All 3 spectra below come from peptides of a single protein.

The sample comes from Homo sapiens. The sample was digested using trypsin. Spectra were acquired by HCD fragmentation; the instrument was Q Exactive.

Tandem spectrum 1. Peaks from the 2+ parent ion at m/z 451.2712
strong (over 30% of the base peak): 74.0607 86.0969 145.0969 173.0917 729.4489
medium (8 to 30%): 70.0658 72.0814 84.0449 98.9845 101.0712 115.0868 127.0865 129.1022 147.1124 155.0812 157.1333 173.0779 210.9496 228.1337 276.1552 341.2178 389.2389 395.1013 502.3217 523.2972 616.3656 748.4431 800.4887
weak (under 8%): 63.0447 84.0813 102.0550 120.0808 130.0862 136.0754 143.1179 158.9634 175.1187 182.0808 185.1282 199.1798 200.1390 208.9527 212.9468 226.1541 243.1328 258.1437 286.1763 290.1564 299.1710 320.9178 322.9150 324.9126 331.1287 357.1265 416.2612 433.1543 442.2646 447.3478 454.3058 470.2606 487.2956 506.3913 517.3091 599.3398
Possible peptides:
* TALNILEK (prob. 99%)
Assignments: 147.1124 (y1); 276.1552 (y2); 389.2389 (y3); 502.3217 (y4); 616.3656 (y5); 729.4489 (y6); 800.4887 (y7); 173.0917 (b2); 286.1763 (b3); 129.1022 (y1-H2O); 130.0862 (y1-NH3); 258.1437 (y2-H2O); 599.3398 (y5-NH3); 155.0812 (b2-H2O); 74.0607 (a1); 145.0969 (a2); 442.2646 (p-H2O 2+); 157.1333 (AL-CO internal); 185.1282 (AL internal); 200.1390 (LN-CO internal); 228.1337 (LN internal); 243.1328 (LE internal); 299.1710 (ALN internal); 341.2178 (LNI internal); 470.2606 (NILE internal); 84.0449 (immonium E-H2O); 84.0813 (immonium K-NH3); 86.0969 (immonium L/I); 102.0550 (immonium E)

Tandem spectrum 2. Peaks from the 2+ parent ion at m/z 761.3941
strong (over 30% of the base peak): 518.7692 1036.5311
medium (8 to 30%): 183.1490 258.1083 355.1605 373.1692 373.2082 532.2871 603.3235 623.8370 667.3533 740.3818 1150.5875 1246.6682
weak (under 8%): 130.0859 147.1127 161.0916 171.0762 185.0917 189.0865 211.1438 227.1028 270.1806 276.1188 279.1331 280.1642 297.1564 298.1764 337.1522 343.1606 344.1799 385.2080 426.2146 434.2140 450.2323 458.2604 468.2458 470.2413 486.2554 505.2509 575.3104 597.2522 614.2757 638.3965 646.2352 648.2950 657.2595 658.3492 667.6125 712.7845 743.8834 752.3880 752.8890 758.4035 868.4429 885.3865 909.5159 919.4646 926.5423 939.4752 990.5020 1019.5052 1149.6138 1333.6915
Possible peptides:
* TSSPIPAQHAPRPY (prob. 99%)
Assignments: 279.1331 (y2); 532.2871 (y4); 603.3235 (y5); 740.3818 (y6); 868.4429 (y7); 939.4752 (y8); 470.2413 (y8 2+); 1036.5311 (y9); 518.7692 (y9 2+); 1149.6138 (y10); 575.3104 (y10 2+); 1246.6682 (y11); 623.8370 (y11 2+); 1333.6915 (y12); 667.3533 (y12 2+); 189.0865 (b2); 276.1188 (b3); 373.1692 (b4); 486.2554 (b5); 919.4646 (b9); 990.5020 (b10); 426.2146 (y7-NH3 2+); 1019.5052 (y9-NH3); 658.3492 (y12-H2O 2+); 171.0762 (b2-H2O); 258.1083 (b3-H2O); 355.1605 (b4-H2O); 468.2458 (b5-H2O); 161.0916 (a2); 458.2604 (a5); 752.3880 (p-H2O 2+); 183.1490 (PI-CO internal); 185.0917 (SP internal); 211.1438 (PI internal); 280.1642 (SPI-H2O internal); 297.1564 (PAQ internal); 298.1764 (SPI internal); 385.2080 (SSPI internal); 434.2140 (PAQH internal); 505.2509 (PAQHA internal)

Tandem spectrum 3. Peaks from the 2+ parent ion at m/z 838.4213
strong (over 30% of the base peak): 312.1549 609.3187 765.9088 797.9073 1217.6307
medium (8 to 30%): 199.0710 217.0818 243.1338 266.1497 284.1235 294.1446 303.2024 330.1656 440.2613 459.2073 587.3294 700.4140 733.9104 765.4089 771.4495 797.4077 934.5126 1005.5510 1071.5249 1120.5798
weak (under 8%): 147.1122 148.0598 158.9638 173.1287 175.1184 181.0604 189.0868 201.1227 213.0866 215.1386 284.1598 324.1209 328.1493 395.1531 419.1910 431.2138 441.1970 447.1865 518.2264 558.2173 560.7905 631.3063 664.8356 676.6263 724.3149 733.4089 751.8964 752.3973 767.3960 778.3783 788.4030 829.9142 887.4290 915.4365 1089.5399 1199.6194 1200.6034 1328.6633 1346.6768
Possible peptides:
* ESLEPDAYALFHK[+27.9949]K (prob. 90%)
Assignments: 147.1122 (y1); 303.2024 (y2); 440.2613 (y3); 587.3294 (y4); 700.4140 (y5); 771.4495 (y6); 934.5126 (y7); 1005.5510 (y8); 1120.5798 (y9); 560.7905 (y9 2+); 1217.6307 (y10); 609.3187 (y10 2+); 1346.6768 (y11); 217.0818 (b2); 330.1656 (b3); 459.2073 (b4); 1199.6194 (y10-H2O); 1200.6034 (y10-NH3); 1328.6633 (y11-H2O); 664.8356 (y11-H2O 2+); 199.0710 (b2-H2O); 312.1549 (b3-H2O); 441.1970 (b4-H2O); 724.3149 (b7-H2O); 189.0868 (a2); 431.2138 (a4); 173.1287 (SL-CO internal); 201.1227 (SL internal); 213.0866 (PD internal); 215.1386 (LE-CO internal); 243.1338 (LE internal); 284.1235 (PDA internal); 447.1865 (PDAY internal); 518.2264 (PDAYA internal); 631.3063 (PDAYAL internal)

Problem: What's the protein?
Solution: E3 ubiquitin-protein ligase RNF31 (RNF31, Q96EP0).

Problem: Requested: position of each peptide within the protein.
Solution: TALNILEK (74-81), TSSPIPAQHAPRPY (435-448), ESLEPDAYALFHKK (771-784).

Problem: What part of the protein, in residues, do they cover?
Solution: 3% of the sequence (36 out of 1072 residues).